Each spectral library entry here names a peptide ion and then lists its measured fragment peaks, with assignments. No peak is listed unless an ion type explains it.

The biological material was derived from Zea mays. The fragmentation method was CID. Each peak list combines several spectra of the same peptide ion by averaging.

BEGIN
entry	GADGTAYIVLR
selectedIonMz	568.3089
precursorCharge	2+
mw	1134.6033
# m/z	Abund	ion
244.0874	48	b3
288.1970	63	y2
384.1441	68	b5-H2O
387.2644	182	y3
402.1534	56	b5
455.1798	78	b6-H2O
495.2662	76	y9-H2O^2+
500.3476	398	y4
559.2955	91	precursor-H2O^2+
618.2406	44	b7-H2O
663.4084	911	y5
734.4447	1000	y6
817.4791	42	y7-H2O
835.4917	362	y7
874.5032	110	y8-H2O
892.5118	489	y8
989.5271	134	y9-H2O
1007.5366	407	y9
END
Assignment confidence: 0.99

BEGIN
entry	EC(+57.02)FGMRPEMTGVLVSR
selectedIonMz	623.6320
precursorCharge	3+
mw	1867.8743
# m/z	Abund	ion
272.0648	46	b2-H2O
474.2961	244	y4
573.3661	79	y5
580.6092	83	y15^3+
707.8622	72	y13-H2O^2+
716.8637	636	y13^2+
731.4316	175	y7
790.3979	1000	y14^2+
862.4720	46	y8
870.4053	61	y15^2+
989.3814	130	b8-H2O
1088.5681	88	y10
1138.4351	32	b9
1278.4775	69	b11-H2O
END
Assignment confidence: 0.99